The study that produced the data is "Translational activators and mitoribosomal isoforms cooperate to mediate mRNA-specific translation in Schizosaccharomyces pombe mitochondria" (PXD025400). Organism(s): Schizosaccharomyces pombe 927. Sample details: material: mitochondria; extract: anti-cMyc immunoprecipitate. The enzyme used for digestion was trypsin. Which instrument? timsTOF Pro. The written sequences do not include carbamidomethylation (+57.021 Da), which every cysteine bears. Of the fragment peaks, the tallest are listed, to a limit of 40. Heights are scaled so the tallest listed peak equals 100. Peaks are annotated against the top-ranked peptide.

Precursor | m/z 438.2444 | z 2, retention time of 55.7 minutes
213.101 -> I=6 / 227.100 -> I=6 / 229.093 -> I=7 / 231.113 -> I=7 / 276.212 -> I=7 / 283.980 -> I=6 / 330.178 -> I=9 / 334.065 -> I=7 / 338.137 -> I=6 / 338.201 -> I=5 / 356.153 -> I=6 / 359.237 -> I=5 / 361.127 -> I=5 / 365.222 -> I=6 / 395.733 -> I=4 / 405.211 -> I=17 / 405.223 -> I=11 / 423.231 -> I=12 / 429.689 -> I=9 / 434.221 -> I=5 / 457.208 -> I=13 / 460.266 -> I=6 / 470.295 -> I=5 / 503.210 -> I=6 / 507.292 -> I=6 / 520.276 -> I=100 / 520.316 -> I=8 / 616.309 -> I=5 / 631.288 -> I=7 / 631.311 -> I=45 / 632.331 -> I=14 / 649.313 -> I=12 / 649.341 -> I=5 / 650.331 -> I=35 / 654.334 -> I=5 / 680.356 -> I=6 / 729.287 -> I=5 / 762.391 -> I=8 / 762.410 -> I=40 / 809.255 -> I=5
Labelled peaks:
* 227.10 = int. EP
* 338.20 = b3-H2O
* 405.21 = y3-H2O
* 423.23 = y3
* 503.21 = int. EPEF
* 520.28 = y4
* 631.31 = y5-H2O
* 649.31 = y5
* 762.41 = y6
Peptide: LIEPEFK
How sure: 98%
Could also be: -
Mods: none
Theoretical neutral mass: 874.4800 Da
Mass error: -6.6 ppm
Bonds covered: 4 of 6
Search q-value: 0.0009
Taxon: Schizosaccharomyces pombe